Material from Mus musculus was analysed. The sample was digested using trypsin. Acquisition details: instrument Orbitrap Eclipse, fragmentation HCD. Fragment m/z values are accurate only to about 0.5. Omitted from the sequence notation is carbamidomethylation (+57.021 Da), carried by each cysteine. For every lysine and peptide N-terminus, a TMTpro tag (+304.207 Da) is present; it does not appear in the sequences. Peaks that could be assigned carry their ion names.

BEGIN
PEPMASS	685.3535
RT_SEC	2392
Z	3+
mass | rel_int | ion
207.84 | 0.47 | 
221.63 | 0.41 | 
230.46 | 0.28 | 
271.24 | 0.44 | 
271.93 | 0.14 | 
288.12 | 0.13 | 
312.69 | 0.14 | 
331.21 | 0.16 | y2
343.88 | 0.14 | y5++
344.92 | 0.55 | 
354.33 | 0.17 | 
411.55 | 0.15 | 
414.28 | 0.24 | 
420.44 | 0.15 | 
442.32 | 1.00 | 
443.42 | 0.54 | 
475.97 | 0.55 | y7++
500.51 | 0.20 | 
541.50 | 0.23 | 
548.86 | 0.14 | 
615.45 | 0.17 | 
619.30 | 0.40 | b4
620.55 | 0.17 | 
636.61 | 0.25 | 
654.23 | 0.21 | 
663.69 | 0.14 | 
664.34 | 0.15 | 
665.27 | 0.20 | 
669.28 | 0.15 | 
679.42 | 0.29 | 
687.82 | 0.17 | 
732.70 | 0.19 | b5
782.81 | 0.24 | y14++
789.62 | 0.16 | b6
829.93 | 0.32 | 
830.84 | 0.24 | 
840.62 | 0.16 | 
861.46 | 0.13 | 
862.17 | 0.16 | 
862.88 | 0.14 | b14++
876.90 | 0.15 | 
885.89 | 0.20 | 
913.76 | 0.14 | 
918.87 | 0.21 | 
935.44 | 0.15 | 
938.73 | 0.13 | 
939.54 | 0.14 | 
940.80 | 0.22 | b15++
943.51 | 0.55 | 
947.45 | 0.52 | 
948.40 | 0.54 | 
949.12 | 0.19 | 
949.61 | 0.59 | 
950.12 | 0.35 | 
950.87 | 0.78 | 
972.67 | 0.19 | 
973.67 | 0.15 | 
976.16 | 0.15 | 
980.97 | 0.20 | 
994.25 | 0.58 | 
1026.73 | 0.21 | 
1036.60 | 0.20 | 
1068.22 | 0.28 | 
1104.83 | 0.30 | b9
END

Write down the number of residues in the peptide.
It has 16 residues.

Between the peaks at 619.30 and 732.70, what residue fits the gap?
Taking the difference yields 113.40, in agreement with leucine or isoleucine (L/I), residue mass 113.08.

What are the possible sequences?
GEGAIGSLDYTPEERR
Certainty: firm
Runners-up: n/a

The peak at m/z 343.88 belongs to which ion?
You are looking at y5++ at m/z 343.88, which corresponds to the last 5 residues (PEERR), charge 2+.

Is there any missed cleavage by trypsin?
Missed sites: 1, after R15.